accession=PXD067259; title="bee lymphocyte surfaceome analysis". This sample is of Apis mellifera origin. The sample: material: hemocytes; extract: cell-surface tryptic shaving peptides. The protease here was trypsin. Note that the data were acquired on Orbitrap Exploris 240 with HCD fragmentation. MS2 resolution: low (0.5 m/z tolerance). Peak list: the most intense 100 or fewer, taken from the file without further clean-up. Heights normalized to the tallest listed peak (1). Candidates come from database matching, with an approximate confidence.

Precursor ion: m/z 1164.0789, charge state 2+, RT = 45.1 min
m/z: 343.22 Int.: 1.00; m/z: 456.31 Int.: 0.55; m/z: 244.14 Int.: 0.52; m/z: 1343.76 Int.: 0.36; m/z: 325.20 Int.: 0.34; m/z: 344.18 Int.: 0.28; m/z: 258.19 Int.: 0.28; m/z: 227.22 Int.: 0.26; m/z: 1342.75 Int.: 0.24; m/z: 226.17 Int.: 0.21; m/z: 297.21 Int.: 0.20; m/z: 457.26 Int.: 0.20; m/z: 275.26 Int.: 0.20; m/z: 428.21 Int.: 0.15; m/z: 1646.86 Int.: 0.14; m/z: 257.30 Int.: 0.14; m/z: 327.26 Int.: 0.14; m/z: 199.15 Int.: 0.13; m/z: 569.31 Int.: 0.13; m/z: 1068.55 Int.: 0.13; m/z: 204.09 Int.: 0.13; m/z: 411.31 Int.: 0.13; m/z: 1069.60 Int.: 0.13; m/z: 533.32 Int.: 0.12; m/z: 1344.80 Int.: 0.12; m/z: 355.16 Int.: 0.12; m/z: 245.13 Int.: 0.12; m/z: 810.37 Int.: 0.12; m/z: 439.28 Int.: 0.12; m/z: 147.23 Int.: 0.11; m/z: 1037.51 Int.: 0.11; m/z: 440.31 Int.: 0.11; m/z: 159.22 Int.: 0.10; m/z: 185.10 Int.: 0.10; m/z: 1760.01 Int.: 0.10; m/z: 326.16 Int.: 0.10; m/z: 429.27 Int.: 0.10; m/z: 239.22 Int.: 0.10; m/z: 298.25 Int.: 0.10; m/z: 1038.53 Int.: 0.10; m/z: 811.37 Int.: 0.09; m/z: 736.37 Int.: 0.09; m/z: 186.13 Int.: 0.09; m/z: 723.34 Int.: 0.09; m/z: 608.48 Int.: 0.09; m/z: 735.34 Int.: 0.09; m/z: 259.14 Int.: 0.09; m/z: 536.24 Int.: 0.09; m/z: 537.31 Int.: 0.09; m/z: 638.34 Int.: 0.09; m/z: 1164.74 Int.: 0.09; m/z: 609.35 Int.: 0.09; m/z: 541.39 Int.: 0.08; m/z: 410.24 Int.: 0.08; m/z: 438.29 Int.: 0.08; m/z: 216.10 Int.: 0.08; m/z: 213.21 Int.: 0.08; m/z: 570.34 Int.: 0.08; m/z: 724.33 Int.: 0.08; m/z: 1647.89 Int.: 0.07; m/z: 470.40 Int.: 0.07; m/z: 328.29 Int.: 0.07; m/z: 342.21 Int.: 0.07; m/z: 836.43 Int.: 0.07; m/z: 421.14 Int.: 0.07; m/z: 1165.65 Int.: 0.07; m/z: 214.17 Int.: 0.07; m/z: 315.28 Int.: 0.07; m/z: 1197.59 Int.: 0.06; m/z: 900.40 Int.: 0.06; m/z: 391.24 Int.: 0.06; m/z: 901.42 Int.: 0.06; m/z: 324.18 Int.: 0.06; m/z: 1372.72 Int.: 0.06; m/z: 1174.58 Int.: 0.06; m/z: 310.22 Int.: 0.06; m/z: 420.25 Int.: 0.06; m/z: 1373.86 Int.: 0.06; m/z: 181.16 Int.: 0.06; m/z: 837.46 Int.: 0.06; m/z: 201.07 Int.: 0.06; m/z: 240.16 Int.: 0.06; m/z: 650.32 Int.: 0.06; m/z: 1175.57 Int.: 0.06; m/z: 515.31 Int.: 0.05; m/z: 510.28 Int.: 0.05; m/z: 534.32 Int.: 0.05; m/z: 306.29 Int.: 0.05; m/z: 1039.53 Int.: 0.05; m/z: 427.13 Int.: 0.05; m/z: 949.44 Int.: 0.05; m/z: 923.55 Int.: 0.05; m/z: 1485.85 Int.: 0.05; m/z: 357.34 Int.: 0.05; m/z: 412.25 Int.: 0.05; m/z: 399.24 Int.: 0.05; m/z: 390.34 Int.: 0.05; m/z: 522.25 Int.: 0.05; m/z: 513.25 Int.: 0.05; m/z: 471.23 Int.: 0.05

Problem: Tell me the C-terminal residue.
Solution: K, that is, lysine.

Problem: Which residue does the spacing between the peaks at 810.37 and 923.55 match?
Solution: The gap comes to 113.18. The residue that fits is leucine or isoleucine (L/I), residue mass 113.08.

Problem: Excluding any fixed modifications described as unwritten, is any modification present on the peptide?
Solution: No, nothing to report.

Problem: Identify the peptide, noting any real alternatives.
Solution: ENVLIISTDPAHNISDAFDQK
Conf.: very high, 98%

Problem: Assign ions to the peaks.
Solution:
147.23 y1+
216.10 a2+
226.17 b2-H2O+
227.22 b2-NH3+
244.14 b2+
257.30 y2-H2O+
258.19 y2-NH3+
275.26 y2+
315.28 a3+
325.20 b3-H2O+
343.22 b3+
390.34 y3+
428.21 a4+
438.29 b4-H2O+
439.28 b4-NH3+
456.31 b4+
457.26 b4+ iso1
537.31 y4+
541.39 a5+
569.31 b5+
608.48 y5+
723.34 y6+
810.37 y7+
923.55 y8+
1037.51 y9+
1174.58 y10+
1175.57 y10+ iso1
1342.75 y12+